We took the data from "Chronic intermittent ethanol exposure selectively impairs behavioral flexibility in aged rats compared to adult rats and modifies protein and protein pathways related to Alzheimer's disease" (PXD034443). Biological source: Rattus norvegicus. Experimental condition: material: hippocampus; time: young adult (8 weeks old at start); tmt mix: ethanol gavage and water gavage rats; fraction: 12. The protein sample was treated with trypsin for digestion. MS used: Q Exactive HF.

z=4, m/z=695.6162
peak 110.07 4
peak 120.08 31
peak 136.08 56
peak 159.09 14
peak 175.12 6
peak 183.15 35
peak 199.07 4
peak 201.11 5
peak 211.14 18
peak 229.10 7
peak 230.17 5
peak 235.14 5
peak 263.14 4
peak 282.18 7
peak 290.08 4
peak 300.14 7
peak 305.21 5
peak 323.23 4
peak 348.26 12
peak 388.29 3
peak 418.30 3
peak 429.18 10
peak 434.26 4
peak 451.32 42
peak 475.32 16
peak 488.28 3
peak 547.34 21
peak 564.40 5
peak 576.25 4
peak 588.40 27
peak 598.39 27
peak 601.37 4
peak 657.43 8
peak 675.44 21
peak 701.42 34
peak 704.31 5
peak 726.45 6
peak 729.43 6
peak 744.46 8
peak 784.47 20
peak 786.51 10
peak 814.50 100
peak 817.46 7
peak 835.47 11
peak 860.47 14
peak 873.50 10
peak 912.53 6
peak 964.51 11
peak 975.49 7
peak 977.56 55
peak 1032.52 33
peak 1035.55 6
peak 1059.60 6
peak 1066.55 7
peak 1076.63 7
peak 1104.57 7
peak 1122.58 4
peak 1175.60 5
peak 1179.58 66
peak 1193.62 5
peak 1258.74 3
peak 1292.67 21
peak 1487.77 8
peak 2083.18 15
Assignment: (tmtpro)-GILSC(cam)EASAVPMAEFQWFK(tmtpro), very high, 99%
Elemental formula: C115[13C]14H197N25[15N]4O34S2 | Calculated mass: 2778.4370 Da | Bond coverage: 14 of 18 | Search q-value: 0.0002 | Taxon: Rattus norvegicus | Order not fixed by the main ion series: G1-I2, P11-E14
Marked peaks: 120.08 -> immonium F | 159.09 -> immonium W | 300.14 -> internal PMA | 305.21 -> intact tag | 429.18 -> internal PMAE | 451.32 -> y1 | 475.32 -> b2 | 576.25 -> internal PMAEF | 588.40 -> b3 | 598.39 -> y2 | 657.43 -> b4-H2O | 675.44 -> b4 | 704.31 -> internal PMAEFQ | 784.47 -> y3 | 817.46 -> b5-H2O | 835.47 -> b5 | 912.53 -> y4 | 964.51 -> b6 | 1035.55 -> b7 | 1059.60 -> y5 | 1104.57 -> b8-H2O | 1122.58 -> b8 | 1175.60 -> b9-H2O | 1193.62 -> b9 | 1487.77 -> y9